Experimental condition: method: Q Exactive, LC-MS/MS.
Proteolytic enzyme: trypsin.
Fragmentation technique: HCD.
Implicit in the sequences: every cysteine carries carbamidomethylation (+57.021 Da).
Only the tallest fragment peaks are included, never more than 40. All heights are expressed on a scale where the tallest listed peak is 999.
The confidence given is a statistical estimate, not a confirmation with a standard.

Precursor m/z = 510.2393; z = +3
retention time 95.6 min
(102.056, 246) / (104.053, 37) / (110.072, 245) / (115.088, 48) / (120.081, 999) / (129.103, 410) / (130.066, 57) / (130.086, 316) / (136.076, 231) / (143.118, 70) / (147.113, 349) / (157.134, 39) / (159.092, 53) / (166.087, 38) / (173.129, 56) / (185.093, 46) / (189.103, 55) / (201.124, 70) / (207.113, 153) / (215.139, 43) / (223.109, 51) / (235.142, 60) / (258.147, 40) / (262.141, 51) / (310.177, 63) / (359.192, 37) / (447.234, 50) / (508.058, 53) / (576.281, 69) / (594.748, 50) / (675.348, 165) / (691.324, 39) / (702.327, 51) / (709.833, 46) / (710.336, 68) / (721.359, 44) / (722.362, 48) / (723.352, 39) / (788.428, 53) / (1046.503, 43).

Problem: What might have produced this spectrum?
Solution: FSTM(ox)EELVEHYK
Match probability: 0.99
Other possibilities: n/a

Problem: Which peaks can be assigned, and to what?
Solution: 102.056 = Imm-E; 104.053 = Imm-M; 110.072 = Imm-H; 120.081 = Imm-F; 129.103 = y1-H2O; 130.086 = y1-NH3; 136.076 = Imm-Y; 147.113 = y1; 207.113 = a2; 310.177 = y2; 447.234 = y3; 576.281 = y4; 675.348 = y5; 691.324 = y11^2+; 788.428 = y6; 1046.503 = y8

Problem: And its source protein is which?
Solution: SH2/SH3 adapter protein NCK1 (NCK1, P16333), residues 346 to 357.

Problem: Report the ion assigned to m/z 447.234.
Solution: Peak at m/z 447.234, assigned y3: the last 3 residues (HYK), charge 1+.

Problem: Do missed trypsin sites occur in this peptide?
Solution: None.